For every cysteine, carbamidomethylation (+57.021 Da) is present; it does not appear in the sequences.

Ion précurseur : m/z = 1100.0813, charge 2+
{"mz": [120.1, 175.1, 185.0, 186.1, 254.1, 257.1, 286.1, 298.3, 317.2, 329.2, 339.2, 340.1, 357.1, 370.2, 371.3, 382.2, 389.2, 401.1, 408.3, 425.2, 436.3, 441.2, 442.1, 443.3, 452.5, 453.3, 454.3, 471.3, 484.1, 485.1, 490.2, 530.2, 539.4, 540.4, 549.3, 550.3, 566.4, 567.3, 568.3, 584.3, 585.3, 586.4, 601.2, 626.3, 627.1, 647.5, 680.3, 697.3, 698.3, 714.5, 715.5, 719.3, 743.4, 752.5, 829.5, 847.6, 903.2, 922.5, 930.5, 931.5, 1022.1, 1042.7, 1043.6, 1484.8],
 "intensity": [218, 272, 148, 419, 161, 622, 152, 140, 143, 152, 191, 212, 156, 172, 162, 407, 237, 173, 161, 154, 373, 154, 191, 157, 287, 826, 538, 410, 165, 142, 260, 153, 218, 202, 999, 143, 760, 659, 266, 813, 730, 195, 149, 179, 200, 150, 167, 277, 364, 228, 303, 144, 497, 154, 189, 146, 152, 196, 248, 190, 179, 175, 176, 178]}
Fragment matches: 175.1 y(1), 186.1 b(2), 257.1 b(3), 370.2 b(4), 389.2 y(3), 453.3 b(5)-H2O, 471.3 b(5), 566.4 b(6)-H2O, 584.3 b(6), 697.3 b(7)-H2O or y(6)-NH3, 698.3 b(7)-NH3, 714.5 y(6), 715.5 b(7), 743.4 y(13)++, 829.5 y(7), 930.5 y(8), 1484.8 y(13)
Likeliest peptide: NAALTLMPCAILTDEPVTLR
P(correct): 0.99
Other candidates: nothing close
Mods: only the fixed ones
Elemental formula: C95H163N25O30S2
Calculated monoisotopic mass: 2198.1439 Da
Share of listed intensity explained: 38%
Bonds covered: 11 of 19
Neutral mass: 2198.148 Da

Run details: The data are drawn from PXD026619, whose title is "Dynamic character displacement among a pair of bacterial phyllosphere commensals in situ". The study covers Rhizobium sp. Leaf68 and Sphingomonas sp. Leaf257. The sample was digested using trypsin. MS2 spectra: HCD, acquired on Orbitrap Fusion. Expect fragment mass errors of up to 0.5 m/z.